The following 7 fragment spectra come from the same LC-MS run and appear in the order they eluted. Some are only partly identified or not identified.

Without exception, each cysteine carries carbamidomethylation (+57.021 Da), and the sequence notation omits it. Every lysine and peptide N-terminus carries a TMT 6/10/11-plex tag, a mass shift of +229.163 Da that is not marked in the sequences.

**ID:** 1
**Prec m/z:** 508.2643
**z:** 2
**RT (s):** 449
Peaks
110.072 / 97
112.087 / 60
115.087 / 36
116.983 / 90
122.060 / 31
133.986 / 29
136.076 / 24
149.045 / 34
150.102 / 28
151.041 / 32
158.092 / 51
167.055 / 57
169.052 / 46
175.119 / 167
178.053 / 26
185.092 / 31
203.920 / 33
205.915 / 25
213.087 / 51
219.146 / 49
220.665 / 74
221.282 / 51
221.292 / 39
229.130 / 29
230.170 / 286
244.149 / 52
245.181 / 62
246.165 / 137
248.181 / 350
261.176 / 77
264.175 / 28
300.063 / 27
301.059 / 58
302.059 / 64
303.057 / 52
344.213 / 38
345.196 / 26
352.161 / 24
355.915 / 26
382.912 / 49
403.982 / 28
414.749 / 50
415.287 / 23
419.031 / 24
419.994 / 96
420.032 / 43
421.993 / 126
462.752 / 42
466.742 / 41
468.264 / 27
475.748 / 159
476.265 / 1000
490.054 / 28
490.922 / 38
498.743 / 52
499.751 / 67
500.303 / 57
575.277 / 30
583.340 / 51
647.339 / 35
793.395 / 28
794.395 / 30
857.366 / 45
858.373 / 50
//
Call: unknown

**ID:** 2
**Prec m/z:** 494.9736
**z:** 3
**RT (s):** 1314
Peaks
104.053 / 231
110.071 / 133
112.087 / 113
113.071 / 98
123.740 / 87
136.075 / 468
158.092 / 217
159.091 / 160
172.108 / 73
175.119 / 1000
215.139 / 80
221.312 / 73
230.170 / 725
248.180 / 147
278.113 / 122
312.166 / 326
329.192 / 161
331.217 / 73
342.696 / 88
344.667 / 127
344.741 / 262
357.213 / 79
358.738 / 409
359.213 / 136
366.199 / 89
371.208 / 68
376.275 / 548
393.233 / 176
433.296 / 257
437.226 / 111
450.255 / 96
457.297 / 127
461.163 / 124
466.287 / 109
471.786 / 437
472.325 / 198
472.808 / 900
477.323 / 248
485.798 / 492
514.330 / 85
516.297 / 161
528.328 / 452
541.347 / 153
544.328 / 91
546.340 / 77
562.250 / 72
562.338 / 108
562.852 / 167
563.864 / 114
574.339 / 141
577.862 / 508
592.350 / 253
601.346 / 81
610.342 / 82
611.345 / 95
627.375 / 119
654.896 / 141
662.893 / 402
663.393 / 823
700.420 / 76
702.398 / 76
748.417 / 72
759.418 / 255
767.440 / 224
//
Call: not identified

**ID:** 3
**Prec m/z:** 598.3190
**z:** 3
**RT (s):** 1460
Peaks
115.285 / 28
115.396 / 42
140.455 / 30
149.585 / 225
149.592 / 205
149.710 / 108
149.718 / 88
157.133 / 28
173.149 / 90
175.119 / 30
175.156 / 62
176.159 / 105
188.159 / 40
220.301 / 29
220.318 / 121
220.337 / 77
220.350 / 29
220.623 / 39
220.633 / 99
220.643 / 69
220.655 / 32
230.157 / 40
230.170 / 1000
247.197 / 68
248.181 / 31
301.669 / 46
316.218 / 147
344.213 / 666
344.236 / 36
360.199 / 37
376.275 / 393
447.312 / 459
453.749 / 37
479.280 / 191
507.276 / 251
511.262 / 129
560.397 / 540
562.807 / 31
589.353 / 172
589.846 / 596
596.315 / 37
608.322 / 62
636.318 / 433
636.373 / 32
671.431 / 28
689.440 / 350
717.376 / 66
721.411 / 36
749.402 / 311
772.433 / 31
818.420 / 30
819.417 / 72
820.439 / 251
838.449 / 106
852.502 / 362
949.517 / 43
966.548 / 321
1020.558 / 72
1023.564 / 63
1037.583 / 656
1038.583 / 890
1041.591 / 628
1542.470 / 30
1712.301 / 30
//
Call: unknown

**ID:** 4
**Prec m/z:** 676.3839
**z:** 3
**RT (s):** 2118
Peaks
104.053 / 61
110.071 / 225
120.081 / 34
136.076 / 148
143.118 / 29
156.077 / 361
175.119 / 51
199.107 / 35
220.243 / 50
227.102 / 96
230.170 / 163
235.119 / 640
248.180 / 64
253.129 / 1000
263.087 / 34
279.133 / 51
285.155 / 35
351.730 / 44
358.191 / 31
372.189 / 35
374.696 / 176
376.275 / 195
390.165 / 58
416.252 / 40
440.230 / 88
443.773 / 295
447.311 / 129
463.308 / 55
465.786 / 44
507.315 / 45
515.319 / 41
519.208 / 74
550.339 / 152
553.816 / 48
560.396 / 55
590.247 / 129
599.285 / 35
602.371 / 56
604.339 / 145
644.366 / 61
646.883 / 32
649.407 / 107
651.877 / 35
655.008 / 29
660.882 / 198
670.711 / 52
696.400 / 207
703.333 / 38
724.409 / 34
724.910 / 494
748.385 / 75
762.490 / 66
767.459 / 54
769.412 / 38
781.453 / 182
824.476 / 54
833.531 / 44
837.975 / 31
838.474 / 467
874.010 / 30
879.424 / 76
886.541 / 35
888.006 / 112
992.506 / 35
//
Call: KDEVVTQFDMK
ID confidence: 65%
Assignments: imm M at 104.05, imm F at 120.08, intact tag at 230.17, b2(2+) at 351.73, y1 at 376.28, b3(2+) at 416.25, y5-H2O(2+) at 440.23, b4(2+) at 465.79, y2 at 507.32, b5(2+) at 515.32, precursor-NH3(3+) at 670.71, y4 at 769.41

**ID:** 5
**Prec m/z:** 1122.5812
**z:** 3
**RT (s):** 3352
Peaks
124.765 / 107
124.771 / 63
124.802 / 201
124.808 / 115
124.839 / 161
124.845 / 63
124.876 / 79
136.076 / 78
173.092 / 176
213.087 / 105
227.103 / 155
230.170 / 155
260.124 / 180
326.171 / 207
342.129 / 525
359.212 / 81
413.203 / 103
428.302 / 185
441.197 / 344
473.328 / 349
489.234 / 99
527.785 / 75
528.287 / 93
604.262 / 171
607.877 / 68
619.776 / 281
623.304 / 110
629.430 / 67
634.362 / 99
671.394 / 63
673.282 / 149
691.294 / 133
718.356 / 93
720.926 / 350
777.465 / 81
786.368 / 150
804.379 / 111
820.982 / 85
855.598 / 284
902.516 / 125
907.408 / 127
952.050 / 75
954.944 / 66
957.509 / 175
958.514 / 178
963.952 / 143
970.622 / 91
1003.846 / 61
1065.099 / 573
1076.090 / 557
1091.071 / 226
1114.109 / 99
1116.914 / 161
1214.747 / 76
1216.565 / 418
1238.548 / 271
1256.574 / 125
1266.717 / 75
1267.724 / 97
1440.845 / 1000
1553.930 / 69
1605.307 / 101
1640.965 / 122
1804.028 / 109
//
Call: no peptide assigned

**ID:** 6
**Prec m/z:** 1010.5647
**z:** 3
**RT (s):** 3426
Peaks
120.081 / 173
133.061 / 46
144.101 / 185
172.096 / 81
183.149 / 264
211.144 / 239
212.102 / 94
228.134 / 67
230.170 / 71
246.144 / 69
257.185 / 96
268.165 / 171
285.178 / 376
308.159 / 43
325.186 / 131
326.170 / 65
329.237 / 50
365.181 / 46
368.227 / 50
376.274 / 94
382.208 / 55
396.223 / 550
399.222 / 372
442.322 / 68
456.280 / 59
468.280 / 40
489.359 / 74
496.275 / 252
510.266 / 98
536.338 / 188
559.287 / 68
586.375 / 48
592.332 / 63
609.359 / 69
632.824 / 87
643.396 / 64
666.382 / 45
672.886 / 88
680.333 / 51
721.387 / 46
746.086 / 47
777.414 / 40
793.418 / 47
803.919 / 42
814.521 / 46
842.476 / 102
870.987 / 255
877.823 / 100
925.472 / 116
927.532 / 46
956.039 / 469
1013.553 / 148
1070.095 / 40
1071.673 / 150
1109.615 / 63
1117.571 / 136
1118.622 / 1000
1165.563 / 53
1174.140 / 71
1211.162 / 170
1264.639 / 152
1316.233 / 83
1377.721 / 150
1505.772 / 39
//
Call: no peptide assigned

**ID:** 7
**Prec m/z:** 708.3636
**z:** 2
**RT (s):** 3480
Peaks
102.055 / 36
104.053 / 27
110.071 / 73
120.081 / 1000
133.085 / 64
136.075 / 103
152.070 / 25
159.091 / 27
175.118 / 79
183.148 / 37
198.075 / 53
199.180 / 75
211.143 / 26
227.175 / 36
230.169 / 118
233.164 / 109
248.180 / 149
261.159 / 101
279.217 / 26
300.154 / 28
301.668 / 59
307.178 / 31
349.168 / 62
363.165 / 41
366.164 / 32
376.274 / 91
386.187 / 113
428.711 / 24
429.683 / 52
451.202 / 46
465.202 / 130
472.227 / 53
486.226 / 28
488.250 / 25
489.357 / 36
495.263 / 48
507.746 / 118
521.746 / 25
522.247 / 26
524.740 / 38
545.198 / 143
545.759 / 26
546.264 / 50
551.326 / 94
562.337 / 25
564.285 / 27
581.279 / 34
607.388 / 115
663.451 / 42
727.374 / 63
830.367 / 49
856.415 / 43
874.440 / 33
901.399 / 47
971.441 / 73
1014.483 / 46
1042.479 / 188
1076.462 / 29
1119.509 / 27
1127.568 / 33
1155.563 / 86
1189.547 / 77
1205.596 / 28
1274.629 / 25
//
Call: not identified

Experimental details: The sample analysed here came from Oceanidesulfovibrio marinus. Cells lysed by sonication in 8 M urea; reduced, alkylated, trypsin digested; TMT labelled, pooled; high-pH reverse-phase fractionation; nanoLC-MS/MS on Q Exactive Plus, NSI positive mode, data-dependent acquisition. Sample details: run type: fraction series; strain: CS1; material: cells. Digestion was done with trypsin. Instrument = Q Exactive Plus; fragmentation = HCD.